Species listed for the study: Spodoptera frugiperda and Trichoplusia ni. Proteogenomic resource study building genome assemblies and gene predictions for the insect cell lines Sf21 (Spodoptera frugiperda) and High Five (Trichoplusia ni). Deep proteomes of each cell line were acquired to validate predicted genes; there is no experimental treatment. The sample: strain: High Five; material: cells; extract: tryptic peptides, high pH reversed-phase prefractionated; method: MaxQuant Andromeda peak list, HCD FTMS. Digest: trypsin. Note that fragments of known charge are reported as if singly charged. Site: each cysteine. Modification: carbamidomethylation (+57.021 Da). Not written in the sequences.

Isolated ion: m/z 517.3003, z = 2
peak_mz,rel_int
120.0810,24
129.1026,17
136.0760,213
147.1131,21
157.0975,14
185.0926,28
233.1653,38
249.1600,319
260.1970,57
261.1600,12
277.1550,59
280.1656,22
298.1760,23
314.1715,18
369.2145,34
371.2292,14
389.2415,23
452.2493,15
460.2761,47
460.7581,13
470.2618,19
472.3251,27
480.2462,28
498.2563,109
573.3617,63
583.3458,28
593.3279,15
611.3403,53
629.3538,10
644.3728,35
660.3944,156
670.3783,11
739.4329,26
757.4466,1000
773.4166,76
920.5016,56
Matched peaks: {"757.4466": "y7+", "249.1600": "a2+", "136.0760": "imm. Y", "660.3944": "y6+", "498.2563": "internal-PSLAE", "573.3617": "y5+", "277.1550": "b2+", "260.1970": "y2+", "920.5016": "y8+", "611.3403": "internal-PSLAEL", "460.2761": "y4+", "369.2145": "internal-PSLA", "185.0926": "internal-PS", "739.4329": "y7-H2O+", "298.1760": "internal-PSL", "389.2415": "y3+", "280.1656": "internal-PSL-H2O", "147.1131": "y1+", "314.1715": "internal-LAE", "129.1026": "y1-H2O+", "452.2493": "y8-NH3++", "157.0975": "internal-PS-CO", "371.2292": "y3-H2O+", "460.7581": "y8++"}
Peptide call: IYPSLAELK
Confidence in the match: 99%
Modifications: none | Monoisotopic mass: 1032.5855 Da | Mass error: +0.5 ppm | Intensity explained: 88%